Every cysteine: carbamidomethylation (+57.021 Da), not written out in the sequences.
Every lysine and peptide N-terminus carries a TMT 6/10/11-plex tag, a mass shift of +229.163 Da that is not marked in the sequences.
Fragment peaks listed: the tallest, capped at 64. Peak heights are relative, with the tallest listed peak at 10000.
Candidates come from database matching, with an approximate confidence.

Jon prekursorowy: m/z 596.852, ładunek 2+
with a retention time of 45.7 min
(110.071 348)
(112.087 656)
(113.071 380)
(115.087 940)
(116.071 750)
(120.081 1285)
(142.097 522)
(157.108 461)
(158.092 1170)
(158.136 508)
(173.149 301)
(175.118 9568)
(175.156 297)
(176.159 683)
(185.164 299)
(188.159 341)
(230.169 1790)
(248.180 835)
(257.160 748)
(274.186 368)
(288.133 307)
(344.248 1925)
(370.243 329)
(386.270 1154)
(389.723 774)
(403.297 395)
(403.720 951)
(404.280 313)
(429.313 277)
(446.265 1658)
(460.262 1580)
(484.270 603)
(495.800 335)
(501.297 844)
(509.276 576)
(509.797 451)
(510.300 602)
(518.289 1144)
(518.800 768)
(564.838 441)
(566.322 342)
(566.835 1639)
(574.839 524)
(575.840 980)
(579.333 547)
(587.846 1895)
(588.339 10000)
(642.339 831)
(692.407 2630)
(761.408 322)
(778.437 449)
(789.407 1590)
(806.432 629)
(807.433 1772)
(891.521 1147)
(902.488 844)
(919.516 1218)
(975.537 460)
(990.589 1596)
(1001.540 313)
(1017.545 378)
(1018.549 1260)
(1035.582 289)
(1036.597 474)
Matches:
- RDGTFLVR 99%
Calculated mass: 1191.6927 Da; Intensity explained: 64%; Bond coverage: 5 of 7; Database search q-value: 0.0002; Protein: Phosphatidylinositol 3-kinase regulatory subunit alpha (Pik3r1, P26450); Species: Mus musculus; Observed mass: 1191.689 Da
Annotated peaks:
imm. R-NH3 112.09
imm. F 120.08
y1-H2O 157.11
y1-NH3 158.09
y1 175.12
intact tag 230.17
y2-NH3 257.16
y2 274.19
y3-NH3 370.24
b1 386.27
b5^2 403.72
b6^2 460.26
b2-NH3 484.27
b2 501.30
b7^2 509.80
precursor-H2O^2 587.85
precursor-NH3^2 588.34
b4-NH3 642.34
y6 692.41
a5 778.44
b5-NH3 789.41
b5 806.43
y7 807.43
a6 891.52
b6-NH3 902.49
b6 919.52

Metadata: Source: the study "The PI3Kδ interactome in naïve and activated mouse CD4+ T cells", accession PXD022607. Derived from Mus musculus. Sample details: material: CD4+ T cell blasts; extract: streptavidin affinity purification; mixed: p110δ-AviTag vs control pull-down, unstimulated vs TCR-stimulated. The sample was digested using trypsin. Instrument = Q Exactive Plus; fragmentation = HCD.